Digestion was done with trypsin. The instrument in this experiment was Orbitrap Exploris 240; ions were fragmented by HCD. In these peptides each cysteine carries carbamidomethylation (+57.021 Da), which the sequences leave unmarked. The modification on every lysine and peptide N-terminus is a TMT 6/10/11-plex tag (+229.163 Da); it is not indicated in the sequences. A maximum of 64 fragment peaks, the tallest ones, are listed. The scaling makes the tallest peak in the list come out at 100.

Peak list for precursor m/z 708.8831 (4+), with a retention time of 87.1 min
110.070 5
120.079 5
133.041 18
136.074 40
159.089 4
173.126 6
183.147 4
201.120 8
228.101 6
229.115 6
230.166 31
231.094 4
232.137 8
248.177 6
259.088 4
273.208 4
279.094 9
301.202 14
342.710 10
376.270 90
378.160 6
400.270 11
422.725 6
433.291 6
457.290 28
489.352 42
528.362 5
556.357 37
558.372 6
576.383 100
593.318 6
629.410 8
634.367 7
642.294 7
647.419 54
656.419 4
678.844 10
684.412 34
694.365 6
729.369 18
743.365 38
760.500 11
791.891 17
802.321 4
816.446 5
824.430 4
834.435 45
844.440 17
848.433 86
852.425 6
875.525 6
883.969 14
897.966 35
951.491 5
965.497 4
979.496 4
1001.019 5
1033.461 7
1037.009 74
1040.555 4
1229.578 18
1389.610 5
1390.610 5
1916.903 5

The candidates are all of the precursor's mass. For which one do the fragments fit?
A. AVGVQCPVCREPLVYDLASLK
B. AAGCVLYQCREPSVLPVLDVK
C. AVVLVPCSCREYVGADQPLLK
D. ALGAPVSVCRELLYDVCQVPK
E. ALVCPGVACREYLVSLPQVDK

Final answer: A, AVGVQCPVCREPLVYDLASLK.

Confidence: near certain, 99%
What each peak is: 133.041 is imm. C(cam), 136.074 is imm. Y, 173.126 is int. SL-CO, 201.120 is int. SL, 229.115 is int. DL, 230.166 is tag ion, 273.208 is a1, 279.094 is int. YD, 301.202 is b1, 376.270 is y1, 378.160 is int. VYD, 400.270 is b2, 457.290 is b3, 489.352 is y2, 528.362 is a4, 556.357 is b4, 558.372 is y3-H2O, 576.383 is y3, 629.410 is y4-H2O, 642.294 is int. PVCRE, 647.419 is y4, 656.419 is a5, 678.844 is b10 2+, 684.412 is b5, 743.365 is b11 2+, 760.500 is y5, 791.891 is b12 2+, 816.446 is a6, 844.440 is b6, 848.433 is b13 2+, 875.525 is y6, 897.966 is b14 2+, 979.496 is b15 2+, 1037.009 is b16 2+, 1040.555 is b8